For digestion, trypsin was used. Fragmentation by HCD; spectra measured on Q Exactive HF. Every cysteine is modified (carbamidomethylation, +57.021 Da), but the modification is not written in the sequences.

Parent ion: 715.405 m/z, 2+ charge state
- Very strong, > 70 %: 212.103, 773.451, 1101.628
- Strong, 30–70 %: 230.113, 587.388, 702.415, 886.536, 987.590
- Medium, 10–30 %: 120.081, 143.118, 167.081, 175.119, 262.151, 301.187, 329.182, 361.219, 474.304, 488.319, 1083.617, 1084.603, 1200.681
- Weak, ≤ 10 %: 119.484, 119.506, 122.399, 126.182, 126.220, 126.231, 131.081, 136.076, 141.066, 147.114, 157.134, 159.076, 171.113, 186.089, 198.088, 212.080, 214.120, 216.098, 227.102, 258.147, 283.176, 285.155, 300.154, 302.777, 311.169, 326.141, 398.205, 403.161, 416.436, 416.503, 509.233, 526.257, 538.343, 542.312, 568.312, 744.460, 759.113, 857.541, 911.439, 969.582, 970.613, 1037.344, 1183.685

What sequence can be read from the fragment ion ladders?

Precursor (2+) at m/z 715.405: neutral mass 1428.795 Da.

Beginning at water plus a proton (19.018), read the y ions from the C-terminus:
y1 175.119: +156.101 = R
y2 262.151: +87.032 = S
y3 361.219: +99.068 = V
y4 474.304: +113.085 = L/I
y5 587.388: +113.084 = L/I
y6 702.415: +115.027 = D
y7 773.451: +71.036 = A
y8 886.536: +113.085 = L/I
y9 987.590: +101.054 = T
y10 1101.628: +114.038 = N
The last y ion falls 328.17 short of MH+, which corresponds to an unresolved gap

b series, read from the N-terminus, beginning at a proton (1.007):
b2 159.076: +158.069 = a gap consistent with A + S, or G + T
b3 230.113: +71.037 = A
b4 329.182: +99.069 = V

Combined: [158.069 Da]AVNTLADLLVSR. These steps give only the mass of each gap. Leu and Ile weigh the same, so both are written L.

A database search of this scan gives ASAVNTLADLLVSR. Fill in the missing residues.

The gap of 158.069 is AS, calculated 158.069.
The whole peptide comes to 1428.794 Da, against 1428.795 measured.

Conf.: 99%
Matched peaks:
y(10): 1101.628
b(3)-H2O: 212.103
y(7): 773.451
y(8): 886.536
y(9): 987.590
y(5): 587.388
y(6): 702.415
b(3): 230.113
y(10)-NH3: 1084.603
a(4): 301.187
y(2): 262.151
int AV-CO: 143.118
y(1): 175.119
y(3): 361.219
y(4): 474.304
b(4): 329.182
y(10)-H2O: 1083.617
int NT: 216.098
b(2)-H2O: 141.066
int VN: 214.120
b(2): 159.076
y(10)-H2O++: 542.312
int AV: 171.113
b(6)-H2O: 526.257
int SAV: 258.147
int LAD: 300.154
a(2): 131.081
int AVN: 285.155
y(9)-H2O: 969.582
int NT-H2O: 198.088
b(4)-H2O: 311.169